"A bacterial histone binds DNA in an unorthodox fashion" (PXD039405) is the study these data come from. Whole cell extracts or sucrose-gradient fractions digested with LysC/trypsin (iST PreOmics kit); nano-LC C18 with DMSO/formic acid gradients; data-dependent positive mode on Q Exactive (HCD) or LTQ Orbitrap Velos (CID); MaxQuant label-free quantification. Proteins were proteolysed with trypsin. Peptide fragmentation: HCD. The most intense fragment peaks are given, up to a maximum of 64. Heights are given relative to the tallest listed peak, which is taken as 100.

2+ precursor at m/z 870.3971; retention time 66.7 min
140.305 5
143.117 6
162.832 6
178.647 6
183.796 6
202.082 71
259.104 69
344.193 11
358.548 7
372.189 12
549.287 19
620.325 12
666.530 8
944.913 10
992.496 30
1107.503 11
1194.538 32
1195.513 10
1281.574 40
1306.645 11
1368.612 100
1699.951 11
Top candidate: NSGISSSDGDSLASESVK - 99%
Formula: C68H114N20O33; Error: -3.5 ppm; Share of listed intensity explained: 83%; Bond coverage: 9 of 17; Organism: Bdellovibrio bacteriovorus; Measured neutral mass: 1738.780 Da; Cleavage: one end was not made by the enzyme; Residues whose order the peaks leave open: N1-S2, G9-L12, S14-K18
Assignments:
| m/z | ion |
|---|---|
| 202.082 | b2 |
| 259.104 | b3 |
| 344.193 | a4 |
| 372.189 | b4 |
| 549.287 | y5 |
| 620.325 | y6 |
| 992.496 | y10 |
| 1107.503 | y11 |
| 1194.538 | y12 |
| 1281.574 | y13 |
| 1368.612 | y14 |